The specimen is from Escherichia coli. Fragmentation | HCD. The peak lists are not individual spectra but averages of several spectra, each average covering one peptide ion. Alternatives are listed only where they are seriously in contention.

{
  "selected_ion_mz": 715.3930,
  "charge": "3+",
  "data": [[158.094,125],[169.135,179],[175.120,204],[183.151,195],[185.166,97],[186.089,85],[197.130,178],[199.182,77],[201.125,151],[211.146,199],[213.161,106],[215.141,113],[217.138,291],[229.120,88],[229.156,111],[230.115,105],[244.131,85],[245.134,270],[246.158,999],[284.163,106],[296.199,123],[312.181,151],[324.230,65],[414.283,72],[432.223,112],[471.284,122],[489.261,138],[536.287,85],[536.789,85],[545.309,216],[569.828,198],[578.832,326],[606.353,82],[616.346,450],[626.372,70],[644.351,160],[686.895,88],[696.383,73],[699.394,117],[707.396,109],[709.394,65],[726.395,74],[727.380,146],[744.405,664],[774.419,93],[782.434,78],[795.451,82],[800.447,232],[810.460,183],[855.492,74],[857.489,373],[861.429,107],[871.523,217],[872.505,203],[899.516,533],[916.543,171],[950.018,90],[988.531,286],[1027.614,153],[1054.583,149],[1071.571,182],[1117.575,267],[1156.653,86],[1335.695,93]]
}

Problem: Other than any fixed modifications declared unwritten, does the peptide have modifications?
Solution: No.

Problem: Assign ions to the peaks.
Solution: 175.120 [y1], 246.158 [y2], 432.223 [y4], 545.309 [y5], 616.346 [y6], 744.405 [y7], 857.489 [y8], 988.531 [y9], 1117.575 [y10], 186.089 [b2], 489.261 [b4], 245.134 [b4^2], 699.394 [b6], 800.447 [b7], 899.516 [b8], 1027.614 [b9], 1156.653 [b10], 578.832 [b10^2], 644.351 [b11^2], 950.018 [b17^2], 726.395 [y7-H2O], 727.380 [y7-NH3], 782.434 [b7-H2O], 569.828 [b10-H2O^2], 158.094 [a2], 871.523 [a8], 709.394 [parent-H2O^3], 183.151 [int PL-CO], 197.130 [int LT-H2O], 201.125 [int TV], 211.146 [int PL], 215.141 [int LT]

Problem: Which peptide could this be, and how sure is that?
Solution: NAFRPLTVKEMIQALADAR [99%]